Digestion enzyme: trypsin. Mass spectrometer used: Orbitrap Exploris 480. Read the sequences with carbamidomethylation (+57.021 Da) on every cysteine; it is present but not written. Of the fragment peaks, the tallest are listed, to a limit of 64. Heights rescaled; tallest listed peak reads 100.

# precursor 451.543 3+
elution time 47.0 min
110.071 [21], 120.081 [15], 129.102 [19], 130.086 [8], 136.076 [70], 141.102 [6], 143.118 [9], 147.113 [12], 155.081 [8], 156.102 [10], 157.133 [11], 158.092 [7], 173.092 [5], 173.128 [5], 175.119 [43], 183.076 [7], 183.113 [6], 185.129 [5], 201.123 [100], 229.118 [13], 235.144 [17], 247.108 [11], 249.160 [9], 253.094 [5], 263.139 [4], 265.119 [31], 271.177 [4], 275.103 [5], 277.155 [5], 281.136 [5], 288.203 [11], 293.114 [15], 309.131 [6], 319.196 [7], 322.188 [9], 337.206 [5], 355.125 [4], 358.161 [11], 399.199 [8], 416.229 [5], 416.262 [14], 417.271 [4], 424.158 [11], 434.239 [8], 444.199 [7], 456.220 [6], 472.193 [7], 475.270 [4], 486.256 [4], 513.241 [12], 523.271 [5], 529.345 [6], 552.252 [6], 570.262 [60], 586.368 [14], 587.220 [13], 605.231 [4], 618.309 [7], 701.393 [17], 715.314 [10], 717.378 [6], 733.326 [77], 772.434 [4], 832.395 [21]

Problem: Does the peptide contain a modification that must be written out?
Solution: Nope.

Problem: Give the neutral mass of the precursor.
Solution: Applying (m/z − 1.00728) × 3 yields 1351.607 Da.

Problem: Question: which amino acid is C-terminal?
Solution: Lysine, K.

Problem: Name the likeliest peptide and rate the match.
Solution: DIEYVYGGGHDK (0.99)

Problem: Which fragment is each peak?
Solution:
m/z 110.07: Imm-H
m/z 129.10: y1-H2O
m/z 130.09: y1-NH3
m/z 136.08: Imm-Y
m/z 147.11: y1
m/z 201.12: a2
m/z 229.12: b2
m/z 235.14: int(YV-CO)
m/z 253.09: int(HD)
m/z 263.14: int(YV)
m/z 265.12: int(EY-CO)
m/z 275.10: int(EY-H2O)
m/z 293.11: int(EY)
m/z 309.13: int(GGGH)
m/z 358.16: b3
m/z 399.20: y3
m/z 456.22: y4
m/z 513.24: y5
m/z 552.25: y6-H2O
m/z 570.26: y6
m/z 715.31: y7-H2O
m/z 733.33: y7
m/z 832.40: y8